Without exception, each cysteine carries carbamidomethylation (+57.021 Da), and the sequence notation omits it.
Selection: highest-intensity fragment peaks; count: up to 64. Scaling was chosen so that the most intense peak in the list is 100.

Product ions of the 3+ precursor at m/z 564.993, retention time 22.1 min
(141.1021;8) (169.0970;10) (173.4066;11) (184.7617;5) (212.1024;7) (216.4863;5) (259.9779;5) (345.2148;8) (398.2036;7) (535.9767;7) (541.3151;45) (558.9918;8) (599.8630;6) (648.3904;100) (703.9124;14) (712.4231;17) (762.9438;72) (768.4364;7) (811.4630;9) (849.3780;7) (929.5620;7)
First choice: APTQPLRPIATTTPTK - 90%
PTMs: none; Theoretical neutral mass: 1691.9570 Da; Intensity explained: 83%; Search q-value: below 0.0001; Protein: histidine kinase (mprB, A0A0D8FXP7); Position in protein: 51-66; Species: Ferrimicrobium acidiphilum
Ions assigned:
mz,ion
345.2148,y3
599.8630,y11^2
648.3904,y12^2
712.4231,y13^2
762.9438,y14^2
811.4630,y15^2
541.3151,y15^3
169.0970,b2
398.2036,b4
703.9124,y13-NH3^2
141.1021,a2
558.9918,precursor-H2O^3

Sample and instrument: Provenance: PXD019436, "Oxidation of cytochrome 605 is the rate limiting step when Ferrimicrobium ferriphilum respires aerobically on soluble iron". Biological source: Ferrimicrobium acidiphilum DSM 19497. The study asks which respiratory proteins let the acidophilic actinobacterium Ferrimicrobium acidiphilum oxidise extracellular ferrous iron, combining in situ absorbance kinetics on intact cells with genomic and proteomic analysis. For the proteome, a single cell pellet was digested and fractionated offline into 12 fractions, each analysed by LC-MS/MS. Digest: trypsin. MS2 spectra: HCD, acquired on Orbitrap Fusion.